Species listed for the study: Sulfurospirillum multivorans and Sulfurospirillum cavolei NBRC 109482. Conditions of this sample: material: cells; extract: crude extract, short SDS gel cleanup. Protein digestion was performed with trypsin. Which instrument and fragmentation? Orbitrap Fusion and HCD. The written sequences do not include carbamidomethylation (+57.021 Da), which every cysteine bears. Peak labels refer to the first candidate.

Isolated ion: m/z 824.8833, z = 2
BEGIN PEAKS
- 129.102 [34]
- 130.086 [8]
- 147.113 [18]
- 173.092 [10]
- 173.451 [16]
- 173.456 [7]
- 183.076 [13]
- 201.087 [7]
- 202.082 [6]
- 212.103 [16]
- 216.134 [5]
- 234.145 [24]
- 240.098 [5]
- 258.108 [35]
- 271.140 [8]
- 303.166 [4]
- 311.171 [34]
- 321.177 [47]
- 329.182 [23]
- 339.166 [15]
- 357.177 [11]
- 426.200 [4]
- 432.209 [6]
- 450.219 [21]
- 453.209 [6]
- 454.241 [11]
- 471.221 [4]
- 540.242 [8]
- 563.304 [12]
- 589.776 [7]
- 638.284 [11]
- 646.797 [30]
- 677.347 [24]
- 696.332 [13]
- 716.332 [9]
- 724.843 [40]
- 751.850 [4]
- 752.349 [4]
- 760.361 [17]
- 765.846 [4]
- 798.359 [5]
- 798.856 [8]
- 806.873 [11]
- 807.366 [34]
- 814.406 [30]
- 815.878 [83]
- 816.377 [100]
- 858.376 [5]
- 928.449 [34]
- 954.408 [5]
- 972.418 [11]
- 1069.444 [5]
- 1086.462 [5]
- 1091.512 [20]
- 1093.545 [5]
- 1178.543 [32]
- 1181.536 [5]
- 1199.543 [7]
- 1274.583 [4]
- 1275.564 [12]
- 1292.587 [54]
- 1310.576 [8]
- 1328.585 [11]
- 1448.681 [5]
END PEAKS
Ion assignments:
ion	m/z
y1	147.113
y2	234.145
y3	321.177
y4	450.219
y5	563.304
y6	677.347
y7	814.406
y8	928.449
y9	1091.512
y10	1178.543
y10 2+	589.776
y11	1292.587
y11 2+	646.797
y12 2+	696.332
y13	1448.681
y13 2+	724.843
y14 2+	760.361
b2	201.087
b3	258.108
b4	357.177
b5	471.221
b9	972.418
b10	1086.462
b11	1199.543
b12	1328.585
y1-H2O	129.102
y1-NH3	130.086
y2-H2O	216.134
y3-H2O	303.166
y4-H2O	432.209
y11-H2O	1274.583
y11-NH3	1275.564
y11-NH3 2+	638.284
y13-NH3 2+	716.332
y14-NH3 2+	751.850
b2-H2O	183.076
b3-H2O	240.098
b4-H2O	339.166
b5-H2O	453.209
b6-H2O	540.242
b9-H2O	954.408
b11-H2O	1181.536
b12-H2O	1310.576
a2	173.092
a4	329.182
p-H2O 2+	815.878
int(NS)	202.082
int(GVN)	271.140
y14-NH3 2+ M+1	752.349
p-H2O 2+ M+1	816.377
Peptide: EAGVNSYNHNLESSK, 99%
Mods: none
Elemental formula: C68H105N21O27
Explained intensity: 85%
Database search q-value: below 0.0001
Protein: Biotin synthase (bioB, A0AA86ARA7)
Organism: Sulfurospirillum multivorans
Precursor neutral mass: 1647.752 Da